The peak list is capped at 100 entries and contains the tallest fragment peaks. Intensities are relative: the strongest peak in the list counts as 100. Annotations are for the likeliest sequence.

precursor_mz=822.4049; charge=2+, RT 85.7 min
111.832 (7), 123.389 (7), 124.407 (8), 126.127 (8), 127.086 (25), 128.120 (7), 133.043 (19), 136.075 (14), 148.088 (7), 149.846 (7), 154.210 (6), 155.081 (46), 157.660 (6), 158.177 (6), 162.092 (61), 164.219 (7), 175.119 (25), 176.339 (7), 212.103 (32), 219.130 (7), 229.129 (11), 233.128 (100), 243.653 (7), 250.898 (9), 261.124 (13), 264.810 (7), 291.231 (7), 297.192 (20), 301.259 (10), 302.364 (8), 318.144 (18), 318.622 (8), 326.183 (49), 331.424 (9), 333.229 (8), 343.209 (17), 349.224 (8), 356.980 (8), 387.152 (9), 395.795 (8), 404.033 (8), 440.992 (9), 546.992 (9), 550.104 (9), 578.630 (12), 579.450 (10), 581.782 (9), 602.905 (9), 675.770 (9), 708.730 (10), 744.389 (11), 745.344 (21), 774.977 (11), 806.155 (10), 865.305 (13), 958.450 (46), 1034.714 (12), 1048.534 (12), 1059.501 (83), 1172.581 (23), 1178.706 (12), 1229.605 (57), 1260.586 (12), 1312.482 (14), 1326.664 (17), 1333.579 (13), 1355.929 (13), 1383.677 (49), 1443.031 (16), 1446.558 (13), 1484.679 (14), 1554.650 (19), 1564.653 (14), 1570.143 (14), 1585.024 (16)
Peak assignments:
- 175.119: y1
- 343.209: y3
- 745.344: y6
- 958.450: y9
- 1172.581: y11
- 1229.605: y12
- 1326.664: y13
- 1383.677: y14
- 261.124: b2
- 318.144: b3
- 1059.501: b11
- 229.129: y2-NH3
- 326.183: y3-NH3
- 233.128: a2
- 127.086: internal-GP-CO
- 155.081: internal-GP
- 212.103: internal-GPG
- 133.043: Imm-C(cam)
- 136.075: Imm-Y
Candidate: (+26.02)-AYGPGLTGGVC(+57.02)NQPAR, 80%
Observed mass: 1642.795 Da

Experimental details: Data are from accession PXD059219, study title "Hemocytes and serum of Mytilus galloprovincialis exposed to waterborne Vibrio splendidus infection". Source organism: Mytilus galloprovincialis. Sample conditions: run type: fraction series; material: hemocytes; tmt mix: 5 control and 5 Vibrio splendidus infected pools; fraction: high pH fraction 2. Cleavage enzyme: trypsin. MS instrument: LTQ Orbitrap Elite.